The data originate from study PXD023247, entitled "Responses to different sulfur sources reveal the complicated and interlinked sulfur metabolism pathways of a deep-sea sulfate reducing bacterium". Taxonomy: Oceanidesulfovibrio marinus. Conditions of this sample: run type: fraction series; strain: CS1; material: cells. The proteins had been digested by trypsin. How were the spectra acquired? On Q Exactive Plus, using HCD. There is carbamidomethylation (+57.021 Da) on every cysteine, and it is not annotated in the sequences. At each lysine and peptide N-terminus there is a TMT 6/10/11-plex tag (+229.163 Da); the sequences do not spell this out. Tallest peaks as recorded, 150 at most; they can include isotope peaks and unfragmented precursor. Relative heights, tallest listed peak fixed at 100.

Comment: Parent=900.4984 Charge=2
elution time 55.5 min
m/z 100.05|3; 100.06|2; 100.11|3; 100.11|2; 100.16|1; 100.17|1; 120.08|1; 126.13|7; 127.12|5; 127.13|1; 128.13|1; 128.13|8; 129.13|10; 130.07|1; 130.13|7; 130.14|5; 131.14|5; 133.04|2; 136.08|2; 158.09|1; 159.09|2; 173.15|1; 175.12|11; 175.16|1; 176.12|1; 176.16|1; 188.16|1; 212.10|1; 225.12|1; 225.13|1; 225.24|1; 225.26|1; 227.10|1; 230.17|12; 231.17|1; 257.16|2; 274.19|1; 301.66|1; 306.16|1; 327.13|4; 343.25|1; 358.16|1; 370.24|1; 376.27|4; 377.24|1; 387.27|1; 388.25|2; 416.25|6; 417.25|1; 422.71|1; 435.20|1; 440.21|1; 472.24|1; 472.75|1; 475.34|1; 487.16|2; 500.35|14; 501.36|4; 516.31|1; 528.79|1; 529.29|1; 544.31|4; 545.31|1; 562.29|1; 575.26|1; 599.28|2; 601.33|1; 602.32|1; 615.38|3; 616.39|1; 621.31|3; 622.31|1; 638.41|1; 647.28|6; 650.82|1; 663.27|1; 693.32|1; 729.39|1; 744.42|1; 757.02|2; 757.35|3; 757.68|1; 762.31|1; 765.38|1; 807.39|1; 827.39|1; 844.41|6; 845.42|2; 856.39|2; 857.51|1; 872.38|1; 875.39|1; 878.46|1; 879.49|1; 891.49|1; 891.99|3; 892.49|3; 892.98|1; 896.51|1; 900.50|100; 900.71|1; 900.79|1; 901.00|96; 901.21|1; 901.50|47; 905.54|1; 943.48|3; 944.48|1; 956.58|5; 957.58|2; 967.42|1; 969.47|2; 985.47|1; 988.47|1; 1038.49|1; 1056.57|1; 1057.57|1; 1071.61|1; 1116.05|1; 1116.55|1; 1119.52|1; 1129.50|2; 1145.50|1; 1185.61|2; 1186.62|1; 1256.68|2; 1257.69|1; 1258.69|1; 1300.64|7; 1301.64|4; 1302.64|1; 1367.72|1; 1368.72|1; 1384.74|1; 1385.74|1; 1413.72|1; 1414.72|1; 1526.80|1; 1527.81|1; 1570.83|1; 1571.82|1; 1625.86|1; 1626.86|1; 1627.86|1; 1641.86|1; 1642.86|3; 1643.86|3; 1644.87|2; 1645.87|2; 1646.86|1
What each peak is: 126.13 reporter ion, 127.12 reporter ion, 127.13 reporter ion, 128.13 reporter ion, 128.13 reporter ion, 129.13 reporter ion, 130.13 reporter ion, 130.14 reporter ion, 131.14 reporter ion, 158.09 y1-17, 159.09 immonium W, 175.12 y1, 176.12 y1 13C, 230.17 whole tag, 231.17 whole tag 13C, 257.16 y2-17, 274.19 y2, 358.16 LED internal, 370.24 y3-17, 387.27 y3, 388.25 a1, 416.25 b1, 417.25 b1 13C, 500.35 y4, 501.36 y4 13C, 516.31 a2, 544.31 b2, 545.31 b2 13C, 601.33 b3, 615.38 y5, 616.39 y5 13C, 729.39 b4, 744.42 y6, 827.39 b5-17, 844.41 b5, 845.42 b5 13C, 857.51 y7, 891.49 p-18^2, 891.99 p-17^2, 892.49 p-17^2 13C, 892.98 p-17^2 13C2, 900.50 p^2, 901.00 p^2 13C, 901.50 p^2 13C2, 943.48 b6, 944.48 b6 13C, 956.58 y8, 957.58 y8 13C, 1056.57 b7, 1057.57 b7 13C, 1071.61 y9, 1185.61 b8, 1186.62 b8 13C, 1256.68 y11, 1257.69 y11 13C, 1258.69 y11 13C2, 1300.64 b9, 1301.64 b9 13C, 1302.64 b9 13C2, 1367.72 y12-17, 1368.72 y12-17 13C, 1384.74 y12, 1385.74 y12 13C, 1413.72 b10, 1414.72 b10 13C, 1526.80 b11, 1527.81 b11 13C, 1625.86 b12, 1626.86 b12 13C, 1627.86 b12 13C2
Peptide candidates:
1) WQGQDVLEDILVR (0.99)
Modified residues: only the fixed ones
Molecular formula: C78[13C]4H131N20[15N]O24
Calculated monoisotopic mass: 1798.9780 Da
Share of listed intensity explained: 81%
Bond coverage: 12 of 12
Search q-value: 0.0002
Protein's organism: Oceanidesulfovibrio marinus
Observed mass: 1798.982 Da
Stretches of unproven order: none